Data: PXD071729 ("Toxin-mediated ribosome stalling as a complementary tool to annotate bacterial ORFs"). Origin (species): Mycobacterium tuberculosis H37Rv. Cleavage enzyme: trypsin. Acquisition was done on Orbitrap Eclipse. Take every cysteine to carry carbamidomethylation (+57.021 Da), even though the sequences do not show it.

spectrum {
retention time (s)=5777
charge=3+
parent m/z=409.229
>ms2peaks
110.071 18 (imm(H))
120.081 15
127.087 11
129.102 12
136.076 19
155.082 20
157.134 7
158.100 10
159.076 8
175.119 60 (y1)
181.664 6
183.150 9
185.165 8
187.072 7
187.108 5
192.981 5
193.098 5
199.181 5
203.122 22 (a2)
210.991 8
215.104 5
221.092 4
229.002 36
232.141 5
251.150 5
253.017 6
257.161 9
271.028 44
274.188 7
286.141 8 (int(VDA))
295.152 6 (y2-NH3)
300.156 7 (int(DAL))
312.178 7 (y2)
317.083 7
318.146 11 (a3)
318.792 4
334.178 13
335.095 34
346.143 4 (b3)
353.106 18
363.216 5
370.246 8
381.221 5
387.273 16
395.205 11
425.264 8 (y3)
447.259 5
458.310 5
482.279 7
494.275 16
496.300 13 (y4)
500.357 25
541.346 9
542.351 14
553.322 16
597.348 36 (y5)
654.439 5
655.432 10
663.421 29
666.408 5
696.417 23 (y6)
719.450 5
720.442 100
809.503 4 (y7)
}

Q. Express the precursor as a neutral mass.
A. Take the m/z, subtract 1.00728, multiply what remains by 3, and you get 1224.665 Da.

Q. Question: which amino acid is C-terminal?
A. The residue is arginine (R).

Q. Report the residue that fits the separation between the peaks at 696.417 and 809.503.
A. The interval measures 113.086 and matches leucine or isoleucine (L/I), residue mass 113.084.

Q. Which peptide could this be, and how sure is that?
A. MVDALVTALHR (0.99)

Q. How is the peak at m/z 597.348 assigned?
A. The peak at m/z 597.348 is assigned to y5, which represents the last 5 residues (TALHR), charge 1+.